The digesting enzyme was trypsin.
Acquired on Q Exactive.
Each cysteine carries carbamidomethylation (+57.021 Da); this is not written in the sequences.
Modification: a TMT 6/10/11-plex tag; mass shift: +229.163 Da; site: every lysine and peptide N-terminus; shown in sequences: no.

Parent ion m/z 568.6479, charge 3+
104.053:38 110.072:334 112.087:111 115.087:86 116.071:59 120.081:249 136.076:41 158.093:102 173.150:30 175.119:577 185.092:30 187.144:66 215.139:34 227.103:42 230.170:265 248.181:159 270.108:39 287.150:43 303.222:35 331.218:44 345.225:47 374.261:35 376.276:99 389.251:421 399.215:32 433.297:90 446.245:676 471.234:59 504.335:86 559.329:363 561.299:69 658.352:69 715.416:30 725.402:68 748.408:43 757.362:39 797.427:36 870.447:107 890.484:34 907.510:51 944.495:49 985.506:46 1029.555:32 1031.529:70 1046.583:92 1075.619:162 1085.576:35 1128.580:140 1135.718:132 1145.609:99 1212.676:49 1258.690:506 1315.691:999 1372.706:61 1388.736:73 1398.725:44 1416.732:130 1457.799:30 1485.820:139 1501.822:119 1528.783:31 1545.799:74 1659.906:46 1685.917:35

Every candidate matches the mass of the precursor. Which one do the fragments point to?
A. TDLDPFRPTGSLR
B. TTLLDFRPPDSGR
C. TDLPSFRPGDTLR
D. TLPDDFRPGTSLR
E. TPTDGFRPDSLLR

(C)

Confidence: secure
Explained peaks: [(112.09, "immonium R-NH3"), (120.08, "immonium F"), (158.09, "y1-NH3"), (175.12, "y1"), (185.09, "PS internal"), (187.14, "TL-CO internal"), (215.14, "TL internal"), (230.17, "whole tag"), (270.11, "PGD internal"), (303.22, "a1"), (331.22, "b1"), (389.25, "y3"), (399.22, "y7-NH3^2+"), (446.25, "b2"), (559.33, "b3"), (561.30, "y5"), (658.35, "y6"), (725.40, "b5-H2O"), (797.43, "y7-NH3"), (890.48, "b6"), (944.50, "y8-NH3"), (1029.56, "b7-NH3"), (1031.53, "y9-NH3"), (1046.58, "b7"), (1128.58, "y10-NH3"), (1145.61, "y10"), (1258.69, "y11"), (1315.69, "b10"), (1388.74, "a11"), (1398.73, "b11-H2O"), (1416.73, "b11")]